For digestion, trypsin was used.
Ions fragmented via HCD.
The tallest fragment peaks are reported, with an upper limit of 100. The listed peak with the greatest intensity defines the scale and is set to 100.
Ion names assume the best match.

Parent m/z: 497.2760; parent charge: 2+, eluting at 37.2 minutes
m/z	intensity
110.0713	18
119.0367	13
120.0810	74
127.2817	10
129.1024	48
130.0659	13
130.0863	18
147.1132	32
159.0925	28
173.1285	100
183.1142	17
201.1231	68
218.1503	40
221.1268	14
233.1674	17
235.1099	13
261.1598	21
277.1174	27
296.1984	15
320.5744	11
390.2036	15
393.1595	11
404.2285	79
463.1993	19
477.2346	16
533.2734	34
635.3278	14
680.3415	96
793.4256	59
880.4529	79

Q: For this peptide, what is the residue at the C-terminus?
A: It is lysine (K).

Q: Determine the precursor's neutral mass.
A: The expression (m/z − 1.00728) × 2 evaluates to 992.537 Da.

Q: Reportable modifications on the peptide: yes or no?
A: No, none to report.

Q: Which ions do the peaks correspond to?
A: 120.0810 Imm-F, 129.1024 y1-H2O, 130.0863 y1-NH3, 147.1132 y1, 159.0925 Imm-W, 173.1285 a2, 183.1142 b2-H2O, 201.1231 b2, 218.1503 y2, 233.1674 int. LF-CO, 261.1598 int. LF, 277.1174 int. FE, 296.1984 b3-H2O, 390.2036 int. LFE, 404.2285 y3, 463.1993 int. FEW, 477.2346 int. SLFE, 533.2734 y4, 680.3415 y5, 793.4256 y6, 880.4529 y7

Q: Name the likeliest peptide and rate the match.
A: LSLFEWAK
Match probability: 99%

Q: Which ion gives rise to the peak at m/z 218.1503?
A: That's y2 at m/z 218.1503, in other words the last 2 residues (AK), charge 1+.

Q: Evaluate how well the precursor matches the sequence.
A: Taking 497.2738 as the calculated m/z, the error equals +4.4 ppm.

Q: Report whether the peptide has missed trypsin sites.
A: No missed cleavages.

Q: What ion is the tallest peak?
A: Identity of m/z 173.1285: a2 - the first 2 residues (LS), charge 1+, minus CO.